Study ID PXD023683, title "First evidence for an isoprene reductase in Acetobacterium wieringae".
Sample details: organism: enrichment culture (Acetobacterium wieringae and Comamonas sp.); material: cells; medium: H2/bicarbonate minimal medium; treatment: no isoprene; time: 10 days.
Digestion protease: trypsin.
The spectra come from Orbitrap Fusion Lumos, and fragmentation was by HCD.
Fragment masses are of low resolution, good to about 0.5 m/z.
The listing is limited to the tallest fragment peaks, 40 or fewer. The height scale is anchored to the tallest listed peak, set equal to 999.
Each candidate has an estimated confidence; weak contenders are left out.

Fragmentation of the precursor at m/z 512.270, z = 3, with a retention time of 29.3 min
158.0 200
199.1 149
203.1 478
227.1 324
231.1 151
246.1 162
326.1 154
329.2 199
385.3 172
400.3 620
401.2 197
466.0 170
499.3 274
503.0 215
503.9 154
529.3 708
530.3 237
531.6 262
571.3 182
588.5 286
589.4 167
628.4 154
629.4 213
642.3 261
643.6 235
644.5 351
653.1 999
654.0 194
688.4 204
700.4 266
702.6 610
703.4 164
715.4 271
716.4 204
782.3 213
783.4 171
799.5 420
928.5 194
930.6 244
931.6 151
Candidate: MVENMGGKVETIVK, 0.99
Modified residues: none
Elemental formula: C65H115N17O21S2
Theoretical neutral mass: 1533.7895 Da
Cleavages seen: 7 of 13
Precursor neutral mass: 1533.788 Da
Residues the ladder does not order: G6-K8, V9-I12, V13-K14
Annotated peaks:
mz,ion
203.1,a2
231.1,b2
246.1,y2
466.0,y9++
529.3,b10-H2O++
531.6,y10++
571.3,y5-H2O
588.5,y11++
653.1,y12++
688.4,y6
702.6,y13++
930.6,y9
931.6,y9 13C